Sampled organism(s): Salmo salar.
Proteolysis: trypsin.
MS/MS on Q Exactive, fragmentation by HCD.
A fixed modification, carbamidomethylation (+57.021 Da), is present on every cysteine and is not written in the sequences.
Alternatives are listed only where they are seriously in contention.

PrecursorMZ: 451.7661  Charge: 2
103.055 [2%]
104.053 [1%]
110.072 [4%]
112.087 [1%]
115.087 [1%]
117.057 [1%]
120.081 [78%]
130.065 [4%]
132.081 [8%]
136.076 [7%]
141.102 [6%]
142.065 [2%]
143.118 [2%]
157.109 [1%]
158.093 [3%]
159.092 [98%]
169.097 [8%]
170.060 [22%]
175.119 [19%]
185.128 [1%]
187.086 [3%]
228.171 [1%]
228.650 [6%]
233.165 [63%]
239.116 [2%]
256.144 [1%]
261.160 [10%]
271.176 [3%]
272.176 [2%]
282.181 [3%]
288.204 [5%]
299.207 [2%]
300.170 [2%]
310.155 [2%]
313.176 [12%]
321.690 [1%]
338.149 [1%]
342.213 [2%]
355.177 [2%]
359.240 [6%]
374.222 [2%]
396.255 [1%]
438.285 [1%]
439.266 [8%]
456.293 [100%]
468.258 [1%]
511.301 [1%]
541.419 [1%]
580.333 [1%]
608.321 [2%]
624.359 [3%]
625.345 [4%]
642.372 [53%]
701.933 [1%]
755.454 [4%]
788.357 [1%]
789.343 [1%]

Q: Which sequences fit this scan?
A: FLWPALR (prob. 99%)

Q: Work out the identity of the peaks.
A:
m/z 456.293: y4
m/z 159.092: Imm-W
m/z 120.081: Imm-F
m/z 233.165: a2
m/z 642.372: y5
m/z 175.119: y1
m/z 313.176: y5-NH3^2
m/z 261.160: b2
m/z 439.266: y4-NH3
m/z 169.097: int PA
m/z 228.650: y4^2
m/z 141.102: int PA-CO
m/z 359.240: y3
m/z 288.204: y2
m/z 625.345: y5-NH3
m/z 755.454: y6
m/z 282.181: int PAL
m/z 271.176: y2-NH3
m/z 158.093: y1-NH3
m/z 272.176: int LW-CO
m/z 355.177: int WPA
m/z 342.213: y3-NH3
m/z 300.170: int LW
m/z 112.087: Imm-R-NH3
m/z 468.258: int LWPA
m/z 185.128: int AL
m/z 321.690: y5^2
m/z 157.109: y1-H2O
m/z 438.285: y4-H2O